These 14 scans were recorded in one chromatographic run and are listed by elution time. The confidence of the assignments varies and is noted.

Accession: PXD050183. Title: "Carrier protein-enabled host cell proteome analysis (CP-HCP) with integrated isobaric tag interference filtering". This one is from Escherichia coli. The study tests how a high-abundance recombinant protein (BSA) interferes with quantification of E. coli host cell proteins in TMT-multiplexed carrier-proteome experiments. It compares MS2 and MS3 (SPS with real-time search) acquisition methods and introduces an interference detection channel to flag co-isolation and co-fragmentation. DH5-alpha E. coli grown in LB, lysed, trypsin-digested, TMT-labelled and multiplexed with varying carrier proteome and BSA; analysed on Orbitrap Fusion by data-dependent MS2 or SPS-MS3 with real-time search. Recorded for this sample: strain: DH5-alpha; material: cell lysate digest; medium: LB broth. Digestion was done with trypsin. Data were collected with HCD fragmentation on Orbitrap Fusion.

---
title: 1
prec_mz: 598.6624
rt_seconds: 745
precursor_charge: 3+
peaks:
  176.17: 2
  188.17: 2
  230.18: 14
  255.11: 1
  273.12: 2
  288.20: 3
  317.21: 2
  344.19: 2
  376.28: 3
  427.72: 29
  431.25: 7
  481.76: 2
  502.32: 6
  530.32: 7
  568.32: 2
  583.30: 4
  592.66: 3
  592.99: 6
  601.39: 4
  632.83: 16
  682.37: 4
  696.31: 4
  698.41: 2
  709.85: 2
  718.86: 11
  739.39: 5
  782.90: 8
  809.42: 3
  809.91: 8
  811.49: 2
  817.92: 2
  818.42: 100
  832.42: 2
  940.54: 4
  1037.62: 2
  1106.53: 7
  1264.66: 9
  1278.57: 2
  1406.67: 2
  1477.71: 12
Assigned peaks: none made
Hits: unassigned
Measured neutral mass: 1792.965 Da

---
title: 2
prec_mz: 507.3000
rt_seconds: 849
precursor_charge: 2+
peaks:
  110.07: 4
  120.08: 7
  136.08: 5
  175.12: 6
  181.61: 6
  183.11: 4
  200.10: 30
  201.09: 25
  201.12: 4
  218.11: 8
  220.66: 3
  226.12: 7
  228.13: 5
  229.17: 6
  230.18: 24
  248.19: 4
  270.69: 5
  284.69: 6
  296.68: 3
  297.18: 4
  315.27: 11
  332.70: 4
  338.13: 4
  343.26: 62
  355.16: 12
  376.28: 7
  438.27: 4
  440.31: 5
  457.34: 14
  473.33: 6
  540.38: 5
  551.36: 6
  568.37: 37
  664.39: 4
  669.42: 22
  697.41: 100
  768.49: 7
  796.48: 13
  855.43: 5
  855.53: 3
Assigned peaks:
m/z 200.10: y2-H2O+
m/z 201.09: y2-NH3+
m/z 218.11: y2+
m/z 226.12: PQ internal
m/z 228.13: VQ internal
m/z 315.27: a1+
m/z 343.26: b1+
m/z 440.31: b2+
m/z 540.38: a3+
m/z 568.37: b3+
m/z 669.42: a4+
m/z 697.41: b4+
m/z 768.49: a5+
m/z 796.48: b5+
Hits:
1. [+229.1629]-LPQEVQA	95%
Modifications: a TMT 6/10/11-plex tag on the N-terminus
Formula: C42[13C]4H77N10[15N]O14
Calculated monoisotopic mass: 1012.5756 Da
Mass error: +9.7 ppm
Bond coverage: 5 of 6
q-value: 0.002
Measured neutral mass: 1012.585 Da
Residues the ladder does not order: Q6-A7

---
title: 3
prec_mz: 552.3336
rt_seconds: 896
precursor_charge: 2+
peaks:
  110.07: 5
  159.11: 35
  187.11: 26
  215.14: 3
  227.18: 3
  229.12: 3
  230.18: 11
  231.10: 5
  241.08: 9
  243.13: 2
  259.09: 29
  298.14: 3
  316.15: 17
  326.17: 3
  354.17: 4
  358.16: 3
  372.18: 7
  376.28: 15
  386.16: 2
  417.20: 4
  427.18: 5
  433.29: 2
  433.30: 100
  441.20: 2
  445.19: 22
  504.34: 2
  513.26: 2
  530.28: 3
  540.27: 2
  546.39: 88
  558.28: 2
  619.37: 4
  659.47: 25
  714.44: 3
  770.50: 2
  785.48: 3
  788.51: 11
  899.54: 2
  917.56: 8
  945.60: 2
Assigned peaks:
m/z 159.11: a2+
m/z 187.11: b2+
m/z 215.14: EI-CO internal
m/z 227.18: IL internal
m/z 229.12: VE internal
m/z 231.10: EE-CO internal
m/z 241.08: EE-H2O internal
m/z 243.13: EI internal
m/z 259.09: EE internal
m/z 298.14: b3-H2O+
m/z 316.15: b3+
m/z 354.17: EEI-H2O internal
m/z 358.16: VEE internal
m/z 372.18: EEI internal
m/z 376.28: y1+
m/z 417.20: a4+
m/z 427.18: b4-H2O+
m/z 433.30: y2+
m/z 445.19: b4+
m/z 530.28: a5+
m/z 540.27: b5-H2O+
m/z 546.39: y3+
m/z 558.28: b5+
m/z 659.47: y4+
m/z 770.50: y5-H2O+
m/z 788.51: y5+
m/z 899.54: y6-H2O+
m/z 917.56: y6+
Hits:
1. SVEEILGK[+229.1629]	99%
Modifications: a TMT 6/10/11-plex tag on K8
Formula: C46[13C]4H87N10[15N]O16
Calculated monoisotopic mass: 1102.6437 Da
Mass error: +8.1 ppm
Bond coverage: 6 of 7
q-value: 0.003
Measured neutral mass: 1102.653 Da
Residues the ladder does not order: S1-V2

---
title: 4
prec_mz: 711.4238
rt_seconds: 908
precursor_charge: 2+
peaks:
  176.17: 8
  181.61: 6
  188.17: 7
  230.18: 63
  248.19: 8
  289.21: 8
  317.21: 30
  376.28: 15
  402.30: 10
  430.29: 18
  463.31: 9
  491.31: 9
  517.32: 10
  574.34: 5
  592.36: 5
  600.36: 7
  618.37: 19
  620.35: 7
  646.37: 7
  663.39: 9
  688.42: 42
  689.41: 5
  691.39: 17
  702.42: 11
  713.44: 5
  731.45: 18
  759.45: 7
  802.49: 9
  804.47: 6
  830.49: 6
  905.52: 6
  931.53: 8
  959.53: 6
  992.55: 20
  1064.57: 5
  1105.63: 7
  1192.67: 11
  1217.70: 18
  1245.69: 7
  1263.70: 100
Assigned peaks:
m/z 289.21: a1+
m/z 317.21: b1+
m/z 376.28: y1+
m/z 402.30: a2+
m/z 430.29: b2+
m/z 491.31: y2+
m/z 517.32: b3+
m/z 600.36: b4-H2O+
m/z 618.37: b4+
m/z 620.35: y3+
m/z 691.39: y4+
m/z 702.42: precursor-H2O++
m/z 713.44: b5-H2O+
m/z 731.45: b5+
m/z 802.49: b6+
m/z 804.47: y5+
m/z 905.52: y6+
m/z 931.53: b7+
m/z 992.55: y7+
m/z 1105.63: y8+
Hits:
1. [+229.1629]-SISTIAES[+27.9949]K[+229.1629]	75%
Measured neutral mass: 1420.833 Da

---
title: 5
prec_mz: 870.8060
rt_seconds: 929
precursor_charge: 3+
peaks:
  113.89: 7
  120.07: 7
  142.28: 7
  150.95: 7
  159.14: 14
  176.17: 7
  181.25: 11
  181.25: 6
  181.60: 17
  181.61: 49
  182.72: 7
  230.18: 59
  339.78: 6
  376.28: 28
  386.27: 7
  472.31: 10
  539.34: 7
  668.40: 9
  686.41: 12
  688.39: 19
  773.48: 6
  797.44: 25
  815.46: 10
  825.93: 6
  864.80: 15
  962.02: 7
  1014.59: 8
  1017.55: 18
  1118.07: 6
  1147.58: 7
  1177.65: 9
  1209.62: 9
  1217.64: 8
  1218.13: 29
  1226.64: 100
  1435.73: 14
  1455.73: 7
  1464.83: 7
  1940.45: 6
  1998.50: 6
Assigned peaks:
m/z 376.28: y1+
m/z 472.31: b2+
m/z 539.34: y2+
m/z 668.40: y6++
m/z 686.41: y3+
m/z 688.39: b4+
m/z 797.44: y8++
m/z 815.46: y4+
m/z 864.80: precursor-H2O+++
m/z 962.02: y11++
m/z 1017.55: b7+
m/z 1118.07: b14++
m/z 1464.83: y7+
Hits:
1. NK[+229.1629]SEITDEEYK[+229.1629]EFYK[+229.1629]	99%
Modifications: a TMT 6/10/11-plex tag on K2, a TMT 6/10/11-plex tag on K11 and a TMT 6/10/11-plex tag on K15
Formula: C110[13C]12H187N22[15N]3O37
Calculated monoisotopic mass: 2609.3833 Da
Mass error: +4.9 ppm
Bond coverage: 9 of 14
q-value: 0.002
Measured neutral mass: 2609.396 Da
Residues the ladder does not order: N1-K2, S3-E4, I5-D7, Y10-K11

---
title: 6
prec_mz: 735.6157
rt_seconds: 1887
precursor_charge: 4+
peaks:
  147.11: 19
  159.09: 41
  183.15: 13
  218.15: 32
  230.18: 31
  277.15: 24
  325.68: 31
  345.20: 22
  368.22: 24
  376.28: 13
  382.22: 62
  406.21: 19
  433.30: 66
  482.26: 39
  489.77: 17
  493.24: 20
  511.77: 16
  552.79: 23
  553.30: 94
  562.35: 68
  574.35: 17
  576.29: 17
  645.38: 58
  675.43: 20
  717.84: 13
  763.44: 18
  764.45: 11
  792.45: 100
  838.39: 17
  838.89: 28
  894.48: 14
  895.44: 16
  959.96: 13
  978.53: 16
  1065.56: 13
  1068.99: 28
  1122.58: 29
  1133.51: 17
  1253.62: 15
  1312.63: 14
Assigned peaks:
m/z 277.15: b3++
m/z 325.68: b4++
m/z 345.20: b1+
m/z 376.28: y1+
m/z 382.22: b5++
m/z 433.30: y2+
m/z 482.26: b2+
m/z 511.77: b7++
m/z 553.30: b3+
m/z 562.35: y3+
m/z 576.29: b8++
m/z 675.43: y4+
m/z 763.44: b5+
m/z 838.39: y13++
m/z 838.89: y13++ 13C
m/z 894.48: b6+
Hits:
1. [+229.1629]-DHAPLMQEINQTGGYNDEIEGK[+229.1629] plus a sodium ion in place of a proton (+21.982 Da), site not determined	90%
Measured neutral mass: 2938.434 Da

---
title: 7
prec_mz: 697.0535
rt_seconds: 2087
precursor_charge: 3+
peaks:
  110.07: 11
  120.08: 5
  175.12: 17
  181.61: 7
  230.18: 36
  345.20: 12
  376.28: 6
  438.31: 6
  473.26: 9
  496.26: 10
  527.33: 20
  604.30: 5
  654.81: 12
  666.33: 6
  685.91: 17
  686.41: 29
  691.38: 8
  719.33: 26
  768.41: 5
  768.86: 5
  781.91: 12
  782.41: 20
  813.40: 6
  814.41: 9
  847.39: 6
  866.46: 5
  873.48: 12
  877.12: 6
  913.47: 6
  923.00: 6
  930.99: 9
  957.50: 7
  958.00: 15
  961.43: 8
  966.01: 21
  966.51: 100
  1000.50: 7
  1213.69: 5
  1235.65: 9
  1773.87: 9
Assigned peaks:
m/z 175.12: y1+
m/z 345.20: b1+
m/z 473.26: b3+
m/z 527.33: y5+
m/z 604.30: b4+
m/z 685.91: y11++
m/z 691.38: precursor-NH3+++
m/z 719.33: b5+
m/z 781.91: b11++
m/z 782.41: b11++ 13C
m/z 847.39: b7+
m/z 913.47: b14-H2O++
m/z 958.00: b15++
m/z 961.43: b8+
Hits:
1. [+229.1629]-DGAMDAGNMLK[+229.1629]PALAR	99%
Modifications: a TMT 6/10/11-plex tag on the N-terminus and a TMT 6/10/11-plex tag on K11
Formula: C83[13C]8H155N23[15N]2O26S2
Calculated monoisotopic mass: 2088.1226 Da
Mass error: +7.7 ppm
Bond coverage: 8 of 15
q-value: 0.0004
Measured neutral mass: 2088.139 Da
Residues the ladder does not order: G2-A3, A6-G7, M9-K11, P12-A15

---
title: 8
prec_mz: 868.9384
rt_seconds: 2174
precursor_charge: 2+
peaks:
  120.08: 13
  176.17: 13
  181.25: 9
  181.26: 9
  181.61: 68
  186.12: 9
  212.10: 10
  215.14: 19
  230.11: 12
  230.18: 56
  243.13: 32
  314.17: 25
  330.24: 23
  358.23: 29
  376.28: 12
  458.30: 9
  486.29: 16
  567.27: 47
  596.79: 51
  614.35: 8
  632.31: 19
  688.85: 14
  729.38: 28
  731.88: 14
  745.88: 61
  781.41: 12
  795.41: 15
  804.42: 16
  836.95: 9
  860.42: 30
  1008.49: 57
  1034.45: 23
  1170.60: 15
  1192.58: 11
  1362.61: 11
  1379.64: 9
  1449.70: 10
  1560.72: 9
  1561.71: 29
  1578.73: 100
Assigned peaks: none made
Hits: none found
Measured neutral mass: 1735.862 Da

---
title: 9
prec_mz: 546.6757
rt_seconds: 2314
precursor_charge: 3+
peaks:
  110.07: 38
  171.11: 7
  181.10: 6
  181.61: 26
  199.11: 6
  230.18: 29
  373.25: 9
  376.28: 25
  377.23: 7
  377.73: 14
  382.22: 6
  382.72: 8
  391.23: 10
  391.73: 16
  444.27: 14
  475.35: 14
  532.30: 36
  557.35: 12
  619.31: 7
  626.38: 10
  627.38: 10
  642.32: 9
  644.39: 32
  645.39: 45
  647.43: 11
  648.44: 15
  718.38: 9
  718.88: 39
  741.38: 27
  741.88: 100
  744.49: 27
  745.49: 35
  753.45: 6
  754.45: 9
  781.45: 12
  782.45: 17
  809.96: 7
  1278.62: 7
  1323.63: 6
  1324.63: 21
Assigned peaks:
m/z 110.07: immonium H
m/z 376.28: y1+
m/z 382.22: b5-H2O++
m/z 391.23: b5++
m/z 444.27: b2+
m/z 475.35: y2+
m/z 557.35: b3+
m/z 626.38: b4-H2O+
m/z 644.39: b4+
m/z 647.43: y4+
m/z 744.49: y5+
m/z 753.45: a5+
m/z 781.45: b5+
Hits:
1. [+229.1629]-VDLSHIPTAVK[+229.1629]	99%
Modifications: a TMT 6/10/11-plex tag on the N-terminus and a TMT 6/10/11-plex tag on K11
Formula: C69[13C]8H130N16[15N]2O20
Calculated monoisotopic mass: 1636.9918 Da
Mass error: +8.2 ppm
Bond coverage: 8 of 10
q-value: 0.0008
Measured neutral mass: 1637.005 Da
Residues the ladder does not order: V1-D2, T8-A9

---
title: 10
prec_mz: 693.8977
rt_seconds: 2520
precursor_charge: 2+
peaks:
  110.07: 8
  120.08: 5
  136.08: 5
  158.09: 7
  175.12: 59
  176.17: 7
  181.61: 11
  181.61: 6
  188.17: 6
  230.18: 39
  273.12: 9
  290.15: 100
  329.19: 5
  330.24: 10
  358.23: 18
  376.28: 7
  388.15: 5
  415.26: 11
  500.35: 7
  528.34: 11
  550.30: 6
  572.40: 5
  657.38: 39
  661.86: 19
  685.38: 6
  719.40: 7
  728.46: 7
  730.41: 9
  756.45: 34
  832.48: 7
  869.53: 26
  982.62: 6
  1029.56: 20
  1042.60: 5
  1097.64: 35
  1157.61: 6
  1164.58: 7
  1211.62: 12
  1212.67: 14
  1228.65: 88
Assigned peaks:
m/z 158.09: y1-NH3+
m/z 175.12: y1+
m/z 273.12: y2-NH3+
m/z 290.15: y2+
m/z 330.24: a1+
m/z 358.23: b1+
m/z 388.15: y3-NH3+
m/z 415.26: b2+
m/z 500.35: a3+
m/z 528.34: b3+
m/z 657.38: b4+
m/z 685.38: precursor-NH3++
m/z 728.46: a5+
m/z 730.41: y6+
m/z 756.45: b5+
m/z 869.53: b6+
m/z 982.62: b7+
m/z 1029.56: y9+
m/z 1097.64: b8+
m/z 1212.67: b9+
Hits:
1. [+229.1629]-QGIEVLLDDR	99%
Modifications: a TMT 6/10/11-plex tag on the N-terminus
Formula: C57[13C]4H104N15[15N]O20
Calculated monoisotopic mass: 1385.7717 Da
Mass error: +6.6 ppm
Bond coverage: 9 of 9
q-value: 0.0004
Measured neutral mass: 1385.781 Da
Residues the ladder does not order: none

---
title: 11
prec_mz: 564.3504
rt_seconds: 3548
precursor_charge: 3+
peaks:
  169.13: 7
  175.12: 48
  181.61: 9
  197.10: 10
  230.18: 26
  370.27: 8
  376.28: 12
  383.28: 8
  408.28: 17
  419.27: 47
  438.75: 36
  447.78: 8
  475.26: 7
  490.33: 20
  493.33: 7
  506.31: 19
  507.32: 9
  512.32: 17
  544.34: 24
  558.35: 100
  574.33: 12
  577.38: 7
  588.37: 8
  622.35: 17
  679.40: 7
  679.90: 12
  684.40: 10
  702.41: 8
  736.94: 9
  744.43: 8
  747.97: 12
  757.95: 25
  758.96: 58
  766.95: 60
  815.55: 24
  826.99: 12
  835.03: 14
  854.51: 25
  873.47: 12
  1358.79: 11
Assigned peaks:
m/z 175.12: y1+
m/z 419.27: b3++
m/z 447.78: b4++
m/z 544.34: b6-NH3++
m/z 558.35: precursor-H2O+++
m/z 588.37: b7++
m/z 684.40: y6+
m/z 758.96: b10++
m/z 854.51: y8+
Hits:
1. [+229.1629]-K[+229.1629]IDGIPALLDR with a sodium ion in place of a proton (+21.982 Da) (unlocalised)	90%
Measured neutral mass: 1690.029 Da

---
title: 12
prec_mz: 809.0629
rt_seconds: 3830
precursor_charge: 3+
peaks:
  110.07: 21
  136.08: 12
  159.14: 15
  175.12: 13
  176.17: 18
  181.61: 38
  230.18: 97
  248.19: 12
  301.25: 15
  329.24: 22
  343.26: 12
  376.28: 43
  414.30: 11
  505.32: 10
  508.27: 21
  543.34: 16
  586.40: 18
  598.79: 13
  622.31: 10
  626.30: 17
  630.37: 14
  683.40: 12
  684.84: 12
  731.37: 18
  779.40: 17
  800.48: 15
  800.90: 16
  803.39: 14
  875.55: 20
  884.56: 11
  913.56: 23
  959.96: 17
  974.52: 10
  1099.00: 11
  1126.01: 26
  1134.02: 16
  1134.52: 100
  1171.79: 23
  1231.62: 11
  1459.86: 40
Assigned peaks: none made
Hits: no reliable match
Measured neutral mass: 2424.167 Da

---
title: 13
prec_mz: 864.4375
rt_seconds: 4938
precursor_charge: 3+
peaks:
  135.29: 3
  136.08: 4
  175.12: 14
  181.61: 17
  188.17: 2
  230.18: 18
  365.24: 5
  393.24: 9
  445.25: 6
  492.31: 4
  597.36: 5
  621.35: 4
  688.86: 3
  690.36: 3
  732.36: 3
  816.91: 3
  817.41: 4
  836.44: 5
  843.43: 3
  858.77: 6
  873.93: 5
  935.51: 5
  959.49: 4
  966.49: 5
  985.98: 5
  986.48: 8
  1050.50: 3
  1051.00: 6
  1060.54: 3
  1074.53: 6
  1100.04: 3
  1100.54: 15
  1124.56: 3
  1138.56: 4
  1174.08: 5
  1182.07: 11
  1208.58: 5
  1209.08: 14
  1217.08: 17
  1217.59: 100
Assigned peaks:
m/z 136.08: immonium Y
m/z 175.12: y1+
m/z 365.24: a1+
m/z 393.24: b1+
m/z 445.25: y4+
m/z 492.31: b2+
m/z 621.35: b3+
m/z 690.36: b4-H2O+
m/z 732.36: y7+
m/z 836.44: b5+
m/z 858.77: precursor-NH3+++
m/z 935.51: b6+
m/z 959.49: y9+
m/z 985.98: y18++
m/z 986.48: y18++ 13C
m/z 1050.50: y19++
m/z 1051.00: y19++ 13C
m/z 1100.04: y20++
Hits:
1. [+229.1629]-YVESQVYQGVVENLASEQAAR + a sodium ion in place of a proton (+21.982 Da) (site open)	40%
Measured neutral mass: 2590.291 Da

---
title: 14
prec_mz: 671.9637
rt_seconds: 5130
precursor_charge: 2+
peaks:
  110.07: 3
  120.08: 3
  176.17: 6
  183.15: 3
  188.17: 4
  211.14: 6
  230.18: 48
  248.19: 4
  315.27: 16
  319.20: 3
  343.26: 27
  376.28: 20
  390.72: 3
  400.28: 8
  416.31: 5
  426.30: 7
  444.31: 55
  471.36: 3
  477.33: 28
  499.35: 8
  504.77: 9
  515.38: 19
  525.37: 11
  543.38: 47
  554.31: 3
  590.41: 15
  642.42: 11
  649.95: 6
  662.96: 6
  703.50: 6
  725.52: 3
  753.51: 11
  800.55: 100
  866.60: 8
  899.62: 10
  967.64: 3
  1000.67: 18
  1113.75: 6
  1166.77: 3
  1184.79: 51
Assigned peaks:
m/z 183.15: PL-CO internal
m/z 211.14: PL internal
m/z 315.27: a1+
m/z 343.26: b1+
m/z 376.28: y1+
m/z 416.31: a2+
m/z 426.30: b2-H2O+
m/z 444.31: b2+
m/z 477.33: y2+
m/z 515.38: a3+
m/z 525.37: b3-H2O+
m/z 543.38: b3+
m/z 590.41: y3+
m/z 662.96: precursor-H2O++
m/z 703.50: y4+
m/z 725.52: a5+
m/z 753.51: b5+
m/z 800.55: y5+
m/z 866.60: b6+
m/z 899.62: y6+
m/z 967.64: b7+
m/z 1000.67: y7+
Hits:
1. [+229.1629]-LTVPLITK[+229.1629]	99%
Modifications: a TMT 6/10/11-plex tag on the N-terminus and a TMT 6/10/11-plex tag on K8
Formula: C58[13C]8H117N11[15N]2O15
Calculated monoisotopic mass: 1341.9001 Da
Mass error: +9.5 ppm
Bond coverage: 7 of 7
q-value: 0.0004
Measured neutral mass: 1341.913 Da
Residues the ladder does not order: none